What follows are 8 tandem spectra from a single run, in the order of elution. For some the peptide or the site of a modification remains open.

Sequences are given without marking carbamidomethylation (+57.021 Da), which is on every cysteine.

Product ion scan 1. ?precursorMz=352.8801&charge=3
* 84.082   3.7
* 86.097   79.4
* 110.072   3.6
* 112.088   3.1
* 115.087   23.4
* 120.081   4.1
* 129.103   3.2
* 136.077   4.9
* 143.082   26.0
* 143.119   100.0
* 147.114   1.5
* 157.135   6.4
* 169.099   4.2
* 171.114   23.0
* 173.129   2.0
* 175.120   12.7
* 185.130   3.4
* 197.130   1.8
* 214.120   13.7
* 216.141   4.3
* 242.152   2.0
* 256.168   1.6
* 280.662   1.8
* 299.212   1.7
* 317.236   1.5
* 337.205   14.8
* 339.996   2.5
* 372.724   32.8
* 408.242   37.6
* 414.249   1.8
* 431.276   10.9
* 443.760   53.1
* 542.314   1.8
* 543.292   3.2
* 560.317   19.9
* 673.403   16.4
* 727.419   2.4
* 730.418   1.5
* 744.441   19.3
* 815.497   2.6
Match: GLAAALENK(+14.02)R (good)
Precursor mass error: +9.2 ppm
Bonds covered: 7 of 9
Assigned peaks:
143.119,a2
86.097,imm. L/I
443.760,y8(2+)
408.242,y7(2+)
372.724,y6(2+)
143.082,AA internal
115.087,AA-CO internal
171.114,b2
560.317,y4
744.441,y6
673.403,y5
337.205,y5(2+)
214.120,AAA internal
175.120,y1
431.276,y3
157.135,LA-CO internal
216.141,y3(2+)
185.130,LA internal
543.292,y4-NH3
112.088,imm. R-NH3
727.419,y6-NH3
242.152,b3
414.249,y3-NH3
280.662,y4(2+)
256.168,LAA internal

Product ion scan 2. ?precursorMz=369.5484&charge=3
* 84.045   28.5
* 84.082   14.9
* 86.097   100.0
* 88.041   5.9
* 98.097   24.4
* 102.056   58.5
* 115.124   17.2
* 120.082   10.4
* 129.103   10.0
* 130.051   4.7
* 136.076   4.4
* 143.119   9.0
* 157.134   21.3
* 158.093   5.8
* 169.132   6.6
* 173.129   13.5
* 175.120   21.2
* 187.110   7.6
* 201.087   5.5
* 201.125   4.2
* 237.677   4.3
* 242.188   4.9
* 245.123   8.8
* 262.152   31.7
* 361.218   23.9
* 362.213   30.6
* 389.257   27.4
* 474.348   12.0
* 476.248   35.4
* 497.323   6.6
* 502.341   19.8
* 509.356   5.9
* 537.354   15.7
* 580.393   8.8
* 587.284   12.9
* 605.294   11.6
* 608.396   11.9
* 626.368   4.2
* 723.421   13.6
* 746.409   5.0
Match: K(+14.02)VFIEDVSR (good)
Precursor mass error: +9.2 ppm
Bonds covered: 7 of 8
Assigned peaks:
86.097,imm. L/I
102.056,imm. E
476.248,y4
262.152,y2
84.045,imm. E-H2O
389.257,b3
361.218,y3
175.120,y1
502.341,b4
115.124,a1
587.284,y5-H2O
474.348,a4
605.294,y5
120.082,imm. F
245.123,y2-NH3
187.110,VS internal
88.041,imm. D
158.093,y1-NH3
746.409,b6
242.188,b2

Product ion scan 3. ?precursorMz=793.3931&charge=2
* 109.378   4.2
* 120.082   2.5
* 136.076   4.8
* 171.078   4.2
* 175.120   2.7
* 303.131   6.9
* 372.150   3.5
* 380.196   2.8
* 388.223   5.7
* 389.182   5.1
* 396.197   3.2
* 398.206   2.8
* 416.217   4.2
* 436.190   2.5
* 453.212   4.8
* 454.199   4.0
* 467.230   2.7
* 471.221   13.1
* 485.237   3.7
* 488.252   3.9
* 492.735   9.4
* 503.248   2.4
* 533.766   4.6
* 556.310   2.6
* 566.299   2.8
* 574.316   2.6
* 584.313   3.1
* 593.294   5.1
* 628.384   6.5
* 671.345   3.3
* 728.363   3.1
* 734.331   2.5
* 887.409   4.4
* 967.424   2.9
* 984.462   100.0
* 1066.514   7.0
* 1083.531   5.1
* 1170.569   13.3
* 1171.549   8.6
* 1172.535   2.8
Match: STGGISVPGP(+15.99)M(+15.99)GPSGPR (speculative) / STGGISVPGPM(+15.99)GP(+15.99)SGPR (speculative) / STGGISVPGPM(+15.99)GPSGP(+15.99)R (speculative)
Too few site-determining ions to place the modification firmly.
Assigned peaks, taking the likeliest candidate:
984.462,y10
492.735,y10(2+)
1066.514,y11-NH3
303.131,b4
388.223,a5
1083.531,y11
887.409,y9
171.078,b2-H2O
416.217,b5
485.237,b6-H2O
584.313,b7-H2O
398.206,b5-H2O
175.120,y1
503.248,b6

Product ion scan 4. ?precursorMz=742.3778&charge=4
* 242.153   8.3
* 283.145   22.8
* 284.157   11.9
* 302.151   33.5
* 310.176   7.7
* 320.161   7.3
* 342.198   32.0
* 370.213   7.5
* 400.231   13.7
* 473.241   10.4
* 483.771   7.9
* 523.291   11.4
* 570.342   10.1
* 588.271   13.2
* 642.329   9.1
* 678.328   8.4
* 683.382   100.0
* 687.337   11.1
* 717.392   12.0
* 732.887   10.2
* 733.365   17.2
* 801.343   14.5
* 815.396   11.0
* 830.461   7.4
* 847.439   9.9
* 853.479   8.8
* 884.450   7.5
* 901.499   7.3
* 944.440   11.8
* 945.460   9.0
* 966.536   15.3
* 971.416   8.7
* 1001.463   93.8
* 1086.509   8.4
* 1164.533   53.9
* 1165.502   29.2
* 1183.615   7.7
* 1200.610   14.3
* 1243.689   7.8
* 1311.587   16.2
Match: GPTGPIGPP(+15.99)GP(+15.99)AGQP(+15.99)GDKGEGGAP(+15.99)GLP(+15.99)GIAGPR (speculative) / GPTGPIGP(+15.99)P(+15.99)GPAGQP(+15.99)GDKGEGGAP(+15.99)GLP(+15.99)GIAGPR (speculative)
Too few site-determining ions to place the modification firmly.
Assigned peaks, taking the likeliest candidate:
683.382,y7
342.198,y7(2+)
966.536,y10
400.231,y4
523.291,b6
815.396,b18(2+)
570.342,y6
847.439,b10
853.479,y9
242.153,GIA internal
483.771,y10(2+)

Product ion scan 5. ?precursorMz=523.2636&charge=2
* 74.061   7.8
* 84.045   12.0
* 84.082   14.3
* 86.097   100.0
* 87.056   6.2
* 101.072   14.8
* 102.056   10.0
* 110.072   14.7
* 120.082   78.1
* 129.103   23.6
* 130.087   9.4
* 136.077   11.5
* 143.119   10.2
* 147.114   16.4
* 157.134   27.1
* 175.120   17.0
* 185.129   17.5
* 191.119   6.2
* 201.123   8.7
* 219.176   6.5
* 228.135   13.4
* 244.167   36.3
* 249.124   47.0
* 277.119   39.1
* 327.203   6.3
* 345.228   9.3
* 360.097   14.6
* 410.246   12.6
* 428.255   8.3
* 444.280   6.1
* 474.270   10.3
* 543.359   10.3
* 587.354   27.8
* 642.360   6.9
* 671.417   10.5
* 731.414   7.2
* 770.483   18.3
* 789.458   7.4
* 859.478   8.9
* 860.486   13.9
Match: (+27.99)-CNGVLEGIR (fair)
Assigned peaks:
86.097,imm. L/I
587.354,y5
175.120,y1
360.097,b3
84.045,imm. E-H2O
474.270,y4
102.056,imm. E
345.228,y3
87.056,imm. N

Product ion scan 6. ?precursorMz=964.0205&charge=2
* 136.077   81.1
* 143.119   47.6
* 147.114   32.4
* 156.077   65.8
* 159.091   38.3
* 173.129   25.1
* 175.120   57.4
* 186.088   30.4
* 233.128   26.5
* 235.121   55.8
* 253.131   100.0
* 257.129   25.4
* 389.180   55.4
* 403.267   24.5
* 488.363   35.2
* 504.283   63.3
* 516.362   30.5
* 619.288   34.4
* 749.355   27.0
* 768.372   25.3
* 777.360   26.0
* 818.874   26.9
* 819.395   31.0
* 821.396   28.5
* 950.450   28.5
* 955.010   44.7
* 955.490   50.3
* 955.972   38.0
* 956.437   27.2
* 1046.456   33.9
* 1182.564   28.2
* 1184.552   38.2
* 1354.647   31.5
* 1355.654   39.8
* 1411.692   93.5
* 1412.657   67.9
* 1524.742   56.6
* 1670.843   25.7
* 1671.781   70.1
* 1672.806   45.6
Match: unknown

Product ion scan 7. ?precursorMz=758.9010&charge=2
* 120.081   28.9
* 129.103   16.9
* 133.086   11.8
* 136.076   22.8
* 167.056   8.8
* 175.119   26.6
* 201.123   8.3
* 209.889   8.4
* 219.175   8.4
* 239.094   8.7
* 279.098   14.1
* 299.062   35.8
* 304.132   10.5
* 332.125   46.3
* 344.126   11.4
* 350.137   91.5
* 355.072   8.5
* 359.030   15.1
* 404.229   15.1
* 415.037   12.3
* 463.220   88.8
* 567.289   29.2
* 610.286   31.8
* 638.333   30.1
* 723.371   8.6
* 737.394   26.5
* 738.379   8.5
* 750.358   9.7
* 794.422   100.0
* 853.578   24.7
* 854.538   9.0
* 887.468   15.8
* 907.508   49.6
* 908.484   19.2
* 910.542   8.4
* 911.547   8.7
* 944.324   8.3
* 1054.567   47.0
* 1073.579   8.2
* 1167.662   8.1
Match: (+27.99)-YSALFLGVAYGATR (good)
Precursor mass error: +10.1 ppm
Bonds covered: 10 of 13
Assigned peaks:
794.422,y8
350.137,b3
463.220,b4
907.508,y9
1054.567,y10
332.125,b3-H2O
610.286,b5
638.333,y6
567.289,y5
120.081,imm. F
175.119,y1
737.394,y7
136.076,imm. Y
404.229,y4
279.098,b2
723.371,b6
1167.662,y11

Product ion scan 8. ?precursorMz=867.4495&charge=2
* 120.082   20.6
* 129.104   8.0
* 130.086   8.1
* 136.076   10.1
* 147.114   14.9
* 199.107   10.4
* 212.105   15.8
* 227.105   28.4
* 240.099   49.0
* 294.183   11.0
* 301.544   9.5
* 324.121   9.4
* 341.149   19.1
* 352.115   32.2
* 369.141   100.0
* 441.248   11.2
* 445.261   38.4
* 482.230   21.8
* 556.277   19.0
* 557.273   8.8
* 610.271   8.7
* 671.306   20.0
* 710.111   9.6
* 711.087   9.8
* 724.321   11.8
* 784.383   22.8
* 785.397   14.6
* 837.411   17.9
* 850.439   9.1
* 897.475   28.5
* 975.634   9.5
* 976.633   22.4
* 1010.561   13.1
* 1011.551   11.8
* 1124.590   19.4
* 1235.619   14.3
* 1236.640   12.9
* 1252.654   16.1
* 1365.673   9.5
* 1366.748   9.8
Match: (+27.99)-NPELQNLLLDDFFK (good)
Precursor mass error: +9.9 ppm
Bonds covered: 12 of 13
Assigned peaks:
369.141,b3
240.099,b2
352.115,b3-NH3
897.475,y7
227.105,PE internal
784.383,y6
482.230,b4
120.082,imm. F
671.306,y5
1124.590,y9
341.149,a3
556.277,y4
837.411,b7
1252.654,y10
212.105,a2
147.114,y1
1235.619,y10-NH3
1010.561,y8
724.321,b6
441.248,y3
294.183,y2
199.107,PE-CO internal
610.271,b5
130.086,y1-NH3
129.104,y1-H2O

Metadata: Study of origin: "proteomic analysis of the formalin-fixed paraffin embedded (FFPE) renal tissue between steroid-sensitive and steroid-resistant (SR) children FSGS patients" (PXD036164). The sample analysed here came from Homo sapiens. Pediatric focal segmental glomerulosclerosis patients were compared by steroid response to find proteins and pathways linked to steroid resistance. Formalin-fixed paraffin-embedded renal biopsies from steroid-sensitive and steroid-resistant patients were profiled by label-free LC-MS/MS proteomics. Experimental condition: material: kidney biopsy, formalin-fixed paraffin-embedded; clinical group: focal segmental glomerulosclerosis (children). The proteins were cleaved with trypsin. Acquired on Q Exactive HF with HCD.